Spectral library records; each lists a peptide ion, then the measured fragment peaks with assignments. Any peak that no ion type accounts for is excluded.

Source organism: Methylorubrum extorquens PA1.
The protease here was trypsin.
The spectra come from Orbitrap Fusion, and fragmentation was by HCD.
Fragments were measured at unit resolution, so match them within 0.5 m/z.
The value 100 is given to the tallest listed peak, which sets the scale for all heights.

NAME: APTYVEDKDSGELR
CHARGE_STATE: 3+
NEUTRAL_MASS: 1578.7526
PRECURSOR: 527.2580
m/z	Int. [%]	assignment
141.1	30	a2
169.1	16	b2
175.1	20	y1
288.2	18	y2
460.4	29	y8^2
503.6	100	y13^3
515.8	33	y9-H2O^2
521.4	10	prec-H2O^3
524.8	16	y9^2
561.4	29	y5
574.4	35	y10^2
656.0	42	y11^2
676.2	20	y6
677.4	9	y6 isotope
706.5	75	y12^2
754.9	19	y13^2
Confidence: 0.99

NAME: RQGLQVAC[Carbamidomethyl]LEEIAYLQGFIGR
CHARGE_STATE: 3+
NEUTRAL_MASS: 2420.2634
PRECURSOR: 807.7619
m/z	Int. [%]	assignment
129.2	76	a1
175.2	29	y1
232.2	50	y2
457.4	35	b8^2
492.4	33	y4
549.3	88	y5
583.4	27	b5
642.9	62	b11^2
677.3	100	y6
682.4	48	b6
690.3	29	b12-H2O^2 or y12-NH3^2
699.4	36	b12^2
735.1	57	b13^2
753.6	39	b7
790.6	52	y7
913.6	39	b8
953.6	91	y8
954.6	37	y8 isotope
1024.7	46	y9
1284.8	28	b11
Confidence: 0.99

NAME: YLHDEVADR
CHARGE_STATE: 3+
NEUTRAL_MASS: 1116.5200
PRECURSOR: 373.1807
m/z	Int. [%]	assignment
136.1	100	imm. Y
175.1	99	y1
265.1	13	b4^2
273.1	10	y2-NH3
290.1	45	y2
361.1	84	y3
362.2	14	y3 isotope
414.2	16	b3
529.3	14	b4
658.3	12	b5
704.3	26	y6
757.4	11	b6
Confidence: 0.99